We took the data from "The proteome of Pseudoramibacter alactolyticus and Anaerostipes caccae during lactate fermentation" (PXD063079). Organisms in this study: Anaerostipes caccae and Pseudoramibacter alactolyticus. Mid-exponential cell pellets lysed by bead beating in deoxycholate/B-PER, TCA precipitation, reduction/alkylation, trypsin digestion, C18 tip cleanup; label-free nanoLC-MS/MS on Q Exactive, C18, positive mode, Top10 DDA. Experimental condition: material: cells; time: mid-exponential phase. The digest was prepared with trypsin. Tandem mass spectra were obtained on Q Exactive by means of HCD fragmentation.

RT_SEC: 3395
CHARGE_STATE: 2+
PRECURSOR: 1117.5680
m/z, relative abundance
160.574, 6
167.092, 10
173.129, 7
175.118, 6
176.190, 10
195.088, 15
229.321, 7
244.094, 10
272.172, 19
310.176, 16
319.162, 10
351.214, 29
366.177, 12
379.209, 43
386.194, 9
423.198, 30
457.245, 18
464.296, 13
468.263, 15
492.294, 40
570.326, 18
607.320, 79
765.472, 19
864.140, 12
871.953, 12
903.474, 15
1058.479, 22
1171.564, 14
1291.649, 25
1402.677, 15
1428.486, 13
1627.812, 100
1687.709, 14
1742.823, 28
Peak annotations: int(GH-CO) at 167.092, int(GH) at 195.088, y2 at 310.176, a4 at 351.214, int(HLD) at 366.177, b4 at 379.209, int(GHLD) at 423.198, y3 at 457.245, a5 at 464.296, b5 at 492.294, y4 at 570.326, b6 at 607.320, b10 at 903.474, b14 at 1291.649, y12 at 1402.677, y15 at 1627.812, y16 at 1742.823
Sequences that fit:
1. AIGHLDPGAASTAEMLEIFYK 90%
Chemical formula: C101H156N24O31S | Theoretical neutral mass: 2233.1089 Da | Share of listed intensity explained: 71% | Cleavages seen: 9 of 20 | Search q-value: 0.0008 | Source protein: phosphoenolpyruvate--glycerone phosphotransferase (dhaL, E6MG44) | Species: Pseudoramibacter alactolyticus | Residues whose order the peaks leave open: A1-H4, P7-A9, S11-E14, M15-E17, Y20-K21